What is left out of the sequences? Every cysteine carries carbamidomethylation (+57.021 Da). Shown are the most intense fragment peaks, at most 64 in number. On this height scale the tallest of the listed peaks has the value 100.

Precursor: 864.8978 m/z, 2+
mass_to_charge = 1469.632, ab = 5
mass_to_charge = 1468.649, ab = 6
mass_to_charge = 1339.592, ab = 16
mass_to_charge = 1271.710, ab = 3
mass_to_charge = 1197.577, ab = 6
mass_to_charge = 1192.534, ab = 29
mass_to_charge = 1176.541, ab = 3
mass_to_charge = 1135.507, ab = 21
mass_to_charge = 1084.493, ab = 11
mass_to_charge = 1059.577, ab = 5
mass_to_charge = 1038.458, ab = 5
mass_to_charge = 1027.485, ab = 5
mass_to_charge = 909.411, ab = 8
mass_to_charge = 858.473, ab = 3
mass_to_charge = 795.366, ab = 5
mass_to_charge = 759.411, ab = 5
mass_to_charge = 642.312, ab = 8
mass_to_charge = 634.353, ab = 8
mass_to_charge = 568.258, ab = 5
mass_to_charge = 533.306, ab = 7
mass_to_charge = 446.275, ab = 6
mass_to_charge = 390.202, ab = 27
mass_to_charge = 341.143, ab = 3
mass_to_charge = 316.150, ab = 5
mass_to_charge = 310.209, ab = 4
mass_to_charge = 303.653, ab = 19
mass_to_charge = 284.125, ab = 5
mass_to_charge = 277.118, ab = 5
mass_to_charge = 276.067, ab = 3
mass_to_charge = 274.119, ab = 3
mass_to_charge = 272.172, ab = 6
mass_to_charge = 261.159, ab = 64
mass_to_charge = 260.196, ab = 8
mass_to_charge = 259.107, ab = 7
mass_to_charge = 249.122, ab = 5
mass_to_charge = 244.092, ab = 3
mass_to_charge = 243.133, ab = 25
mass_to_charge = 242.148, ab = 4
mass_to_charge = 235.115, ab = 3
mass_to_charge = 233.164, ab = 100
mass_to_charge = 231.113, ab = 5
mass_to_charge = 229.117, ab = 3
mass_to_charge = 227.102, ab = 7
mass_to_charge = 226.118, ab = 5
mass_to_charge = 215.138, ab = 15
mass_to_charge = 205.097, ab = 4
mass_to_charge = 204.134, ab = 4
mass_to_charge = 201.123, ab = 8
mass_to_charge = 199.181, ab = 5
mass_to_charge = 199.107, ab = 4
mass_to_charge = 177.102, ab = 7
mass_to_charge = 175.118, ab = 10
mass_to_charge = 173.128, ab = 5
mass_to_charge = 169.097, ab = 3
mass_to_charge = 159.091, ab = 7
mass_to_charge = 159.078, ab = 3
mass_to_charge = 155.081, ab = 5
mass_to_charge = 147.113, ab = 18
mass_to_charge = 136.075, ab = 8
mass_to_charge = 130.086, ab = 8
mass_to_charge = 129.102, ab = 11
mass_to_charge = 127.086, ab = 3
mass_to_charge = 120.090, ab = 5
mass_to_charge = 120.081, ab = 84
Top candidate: FLEFGPEN(deam)CTSWIK (98%)
Mods: deamidation on N8 | Calculated monoisotopic mass: 1727.7865 Da | Precursor mass error: -3.2 ppm | Cleavages seen: 11 of 13 | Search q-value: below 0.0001 | Stretches of unproven order: F1-L2, N8-C9
Peaks accounted for: 233.164 (a2) | 120.081 (F immonium) | 261.159 (b2) | 1192.534 (y10) | 390.202 (b3) | 243.133 (internal LE) | 1135.507 (y9) | 147.113 (y1) | 1339.592 (y11) | 215.138 (internal LE-CO) | 129.102 (y1-H2O) | 130.086 (y1-NH3) | 260.196 (y2) | 634.353 (y5) | 909.411 (y7) | 227.102 (internal PE) | 159.091 (W immonium) | 177.102 (internal FG-CO) | 259.107 (internal EF-H2O) | 533.306 (y4) | 1468.649 (y12) | 446.275 (y3) | 277.118 (internal EF) | 249.122 (internal EF-CO) | 155.081 (internal GP) | 1038.458 (y8) | 568.258 (y9^2+) | 284.125 (internal GPE) | 199.107 (internal PE-CO) | 205.097 (internal FG) | 274.119 (internal SW) | 276.067 (internal N(deam)C) | 127.086 (internal GP-CO)

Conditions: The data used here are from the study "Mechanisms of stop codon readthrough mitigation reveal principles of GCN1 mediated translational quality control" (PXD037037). The study covers Caenorhabditis elegans and Homo sapiens. Enzyme used for proteolysis: trypsin. MS2 spectra: HCD, acquired on Q Exactive HF.